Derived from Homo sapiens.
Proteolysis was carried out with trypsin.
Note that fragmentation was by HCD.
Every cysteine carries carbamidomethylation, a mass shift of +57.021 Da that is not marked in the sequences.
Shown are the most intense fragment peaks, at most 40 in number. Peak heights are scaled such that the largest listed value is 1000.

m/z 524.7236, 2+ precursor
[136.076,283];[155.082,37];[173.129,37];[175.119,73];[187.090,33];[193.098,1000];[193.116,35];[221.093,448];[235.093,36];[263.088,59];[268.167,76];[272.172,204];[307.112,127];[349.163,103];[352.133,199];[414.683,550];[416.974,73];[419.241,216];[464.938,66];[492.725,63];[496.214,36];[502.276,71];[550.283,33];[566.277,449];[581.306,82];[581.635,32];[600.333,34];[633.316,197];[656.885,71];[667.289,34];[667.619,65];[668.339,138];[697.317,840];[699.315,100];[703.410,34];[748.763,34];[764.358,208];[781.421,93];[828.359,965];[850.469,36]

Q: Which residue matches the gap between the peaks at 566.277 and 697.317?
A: The match is methionine (M): gap 131.040, residue mass 131.040.

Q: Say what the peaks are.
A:
m/z 175.119: y1+
m/z 272.172: y2+
m/z 419.241: y3+
m/z 566.277: y4+
m/z 697.317: y5+
m/z 349.163: y5++
m/z 828.359: y6+
m/z 414.683: y6++
m/z 496.214: y7++
m/z 221.093: b2+
m/z 352.133: b3+
m/z 502.276: y4-CH4SO+
m/z 633.316: y5-CH4SO+
m/z 764.358: y6-CH4SO+
m/z 193.098: a2+
m/z 492.725: prec-CH4SO++
m/z 235.093: internal MM-CO
m/z 263.088: internal MM
m/z 136.076: imm(Y)

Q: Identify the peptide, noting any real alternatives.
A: GYMMM[+15.9949]FPR
Probability correct: 90%
Not ruled out: GYMM[+15.9949]MFPR, probability 10%
These differ only in where the modification sits.

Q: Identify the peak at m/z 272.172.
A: At m/z 272.172: y2+, corresponding to the last 2 residues (PR), charge 1+.

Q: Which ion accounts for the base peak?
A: The identity of the m/z 193.098 peak is a2+: the first 2 residues (GY), charge 1+, minus CO.

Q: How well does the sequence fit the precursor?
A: Calculated m/z: 524.7243; error: -1.3 ppm.

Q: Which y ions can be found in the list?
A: y1, y2, y3, y4, y5, y6 and y7.